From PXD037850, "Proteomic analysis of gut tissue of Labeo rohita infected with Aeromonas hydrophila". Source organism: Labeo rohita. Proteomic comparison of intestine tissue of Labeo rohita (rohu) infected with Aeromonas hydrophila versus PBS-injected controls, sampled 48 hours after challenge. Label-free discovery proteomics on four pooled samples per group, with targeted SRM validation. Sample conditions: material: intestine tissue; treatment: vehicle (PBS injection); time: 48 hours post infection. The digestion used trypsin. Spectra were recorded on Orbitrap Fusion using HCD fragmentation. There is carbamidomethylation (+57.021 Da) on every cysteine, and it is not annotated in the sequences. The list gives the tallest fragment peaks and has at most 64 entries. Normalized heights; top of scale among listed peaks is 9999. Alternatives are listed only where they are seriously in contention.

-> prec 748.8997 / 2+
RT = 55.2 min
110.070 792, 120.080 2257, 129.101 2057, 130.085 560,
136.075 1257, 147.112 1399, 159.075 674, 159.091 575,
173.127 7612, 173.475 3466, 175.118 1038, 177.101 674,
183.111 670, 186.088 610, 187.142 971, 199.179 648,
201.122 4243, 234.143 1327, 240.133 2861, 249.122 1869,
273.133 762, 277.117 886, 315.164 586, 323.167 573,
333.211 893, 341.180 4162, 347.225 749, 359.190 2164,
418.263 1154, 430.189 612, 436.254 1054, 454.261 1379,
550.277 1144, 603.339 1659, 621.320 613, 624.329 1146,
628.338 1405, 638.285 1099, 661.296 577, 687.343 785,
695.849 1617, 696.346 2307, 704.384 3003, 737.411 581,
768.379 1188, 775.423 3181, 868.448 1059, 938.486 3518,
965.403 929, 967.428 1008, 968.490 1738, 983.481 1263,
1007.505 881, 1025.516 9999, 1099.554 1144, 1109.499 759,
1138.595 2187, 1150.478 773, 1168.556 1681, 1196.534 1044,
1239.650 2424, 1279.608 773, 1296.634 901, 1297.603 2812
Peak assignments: 1025.516 is y10, 341.180 is b4-H2O, 938.486 is y9, 775.423 is y8, 704.384 is y7, 240.133 is b3-H2O, 1239.650 is y12, 1138.595 is y11, 359.190 is b4, 129.101 is y1-H2O, 603.339 is y6, 147.112 is y1, 454.261 is b5-H2O, 234.143 is y2, 136.075 is Y immonium, 418.263 is y4, 1007.505 is y10-H2O, 347.225 is y3, 159.075 is b2, 130.085 is y1-NH3
Call: GTVTISYATGQALSK 99%
Modifications: none | Chemical formula: C65H109N17O23 | Calculated monoisotopic mass: 1495.7882 Da | Error: -2.3 ppm | Share of listed intensity explained: 44% | Cleavages seen: 12 of 14 | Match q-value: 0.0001 | Order not shown by the fragments: G1-T2, G10-Q11
Probable co-eluting peptide: TVEGQDMLYQSVK, 2+, precursor 749.37. Ions: 201.122 is b2, 333.211 is y3, 624.329 is y5, 737.411 is y6, 868.448 is y7, 983.481 is y8, 1168.556 is y10, 1297.603 is y11